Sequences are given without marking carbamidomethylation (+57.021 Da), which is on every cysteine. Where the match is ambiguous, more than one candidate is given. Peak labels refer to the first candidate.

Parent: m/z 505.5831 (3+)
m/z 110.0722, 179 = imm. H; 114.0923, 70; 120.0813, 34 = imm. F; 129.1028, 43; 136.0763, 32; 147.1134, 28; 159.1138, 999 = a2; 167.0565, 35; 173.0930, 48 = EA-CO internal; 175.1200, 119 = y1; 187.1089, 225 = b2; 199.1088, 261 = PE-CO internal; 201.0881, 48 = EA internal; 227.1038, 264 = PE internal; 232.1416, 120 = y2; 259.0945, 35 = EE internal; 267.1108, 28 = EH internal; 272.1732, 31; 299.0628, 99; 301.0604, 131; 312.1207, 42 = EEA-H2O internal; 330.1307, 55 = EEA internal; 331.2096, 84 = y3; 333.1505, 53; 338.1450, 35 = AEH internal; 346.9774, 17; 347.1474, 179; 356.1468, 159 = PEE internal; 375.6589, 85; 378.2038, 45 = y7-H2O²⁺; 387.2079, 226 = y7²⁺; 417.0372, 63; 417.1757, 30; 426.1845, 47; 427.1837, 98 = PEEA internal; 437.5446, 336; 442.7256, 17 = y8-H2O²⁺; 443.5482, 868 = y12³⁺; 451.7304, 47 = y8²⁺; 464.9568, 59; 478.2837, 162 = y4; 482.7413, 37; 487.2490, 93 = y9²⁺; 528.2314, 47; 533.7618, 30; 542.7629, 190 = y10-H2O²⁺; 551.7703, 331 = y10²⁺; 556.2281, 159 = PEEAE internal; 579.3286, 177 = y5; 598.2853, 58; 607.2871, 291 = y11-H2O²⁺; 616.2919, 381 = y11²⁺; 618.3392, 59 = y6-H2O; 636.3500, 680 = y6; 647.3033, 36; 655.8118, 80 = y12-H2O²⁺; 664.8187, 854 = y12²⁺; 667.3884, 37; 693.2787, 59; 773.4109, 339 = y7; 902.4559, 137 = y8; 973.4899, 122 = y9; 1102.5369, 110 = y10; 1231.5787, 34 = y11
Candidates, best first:
1. SVPEEAEHGTFVGR: 99%
Formula: C65H99N19O23
Monoisotopic mass: 1513.7161 Da
Backbone bonds with an ion: 12 of 13
Protein: Protocadherin alpha-9 (PCDHA9, Q9Y5H5)
Organism: Homo sapiens
Measured neutral mass: 1513.727 Da
Residues whose order the peaks leave open: S1-V2

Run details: The sample derives from Homo sapiens. Fragmentation method: HCD.